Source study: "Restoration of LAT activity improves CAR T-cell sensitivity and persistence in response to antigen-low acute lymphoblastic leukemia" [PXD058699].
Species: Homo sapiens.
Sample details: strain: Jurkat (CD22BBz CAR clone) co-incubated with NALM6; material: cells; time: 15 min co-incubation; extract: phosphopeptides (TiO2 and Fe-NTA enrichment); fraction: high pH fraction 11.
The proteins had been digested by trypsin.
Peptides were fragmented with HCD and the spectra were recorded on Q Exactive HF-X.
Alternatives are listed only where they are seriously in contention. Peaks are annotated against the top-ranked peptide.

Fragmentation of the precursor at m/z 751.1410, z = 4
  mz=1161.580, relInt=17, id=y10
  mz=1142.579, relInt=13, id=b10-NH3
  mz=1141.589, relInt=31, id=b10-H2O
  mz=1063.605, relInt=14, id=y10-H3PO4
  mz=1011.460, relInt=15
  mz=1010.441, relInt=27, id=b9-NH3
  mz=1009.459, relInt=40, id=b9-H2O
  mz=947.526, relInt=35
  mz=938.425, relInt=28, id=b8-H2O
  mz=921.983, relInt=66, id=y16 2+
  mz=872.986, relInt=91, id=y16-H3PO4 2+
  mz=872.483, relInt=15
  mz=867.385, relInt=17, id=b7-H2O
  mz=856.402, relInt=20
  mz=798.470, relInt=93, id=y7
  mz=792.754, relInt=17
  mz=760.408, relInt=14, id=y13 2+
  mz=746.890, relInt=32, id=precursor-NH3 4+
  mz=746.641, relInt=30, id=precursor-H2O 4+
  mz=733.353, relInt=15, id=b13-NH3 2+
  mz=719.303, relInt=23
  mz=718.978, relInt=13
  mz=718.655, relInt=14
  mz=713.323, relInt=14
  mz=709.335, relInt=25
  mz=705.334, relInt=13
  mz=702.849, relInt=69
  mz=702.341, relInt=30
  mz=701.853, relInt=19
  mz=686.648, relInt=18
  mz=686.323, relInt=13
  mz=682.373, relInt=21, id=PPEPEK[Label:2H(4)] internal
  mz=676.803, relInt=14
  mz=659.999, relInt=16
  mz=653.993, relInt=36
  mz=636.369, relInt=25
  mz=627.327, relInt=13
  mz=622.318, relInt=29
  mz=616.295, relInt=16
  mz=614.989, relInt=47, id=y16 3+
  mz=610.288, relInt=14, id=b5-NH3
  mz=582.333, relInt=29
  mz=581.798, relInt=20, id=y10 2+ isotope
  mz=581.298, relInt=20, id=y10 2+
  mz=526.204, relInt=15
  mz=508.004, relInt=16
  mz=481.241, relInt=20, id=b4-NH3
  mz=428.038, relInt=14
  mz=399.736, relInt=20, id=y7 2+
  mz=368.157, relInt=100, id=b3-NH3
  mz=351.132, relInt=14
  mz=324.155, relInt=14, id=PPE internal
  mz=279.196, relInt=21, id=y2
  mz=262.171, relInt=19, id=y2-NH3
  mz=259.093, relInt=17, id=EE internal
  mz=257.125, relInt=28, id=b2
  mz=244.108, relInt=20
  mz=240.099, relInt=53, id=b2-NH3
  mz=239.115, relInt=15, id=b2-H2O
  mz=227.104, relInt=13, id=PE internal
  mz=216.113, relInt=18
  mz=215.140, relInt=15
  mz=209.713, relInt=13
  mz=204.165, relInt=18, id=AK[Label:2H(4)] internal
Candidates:
* QQQLEEEAAK[Label:2H(4)]PPEPEK[Label:2H(4)]PVS[Phospho]PPPVEQK[Label:2H(4)] [0.60]
* other [0.40]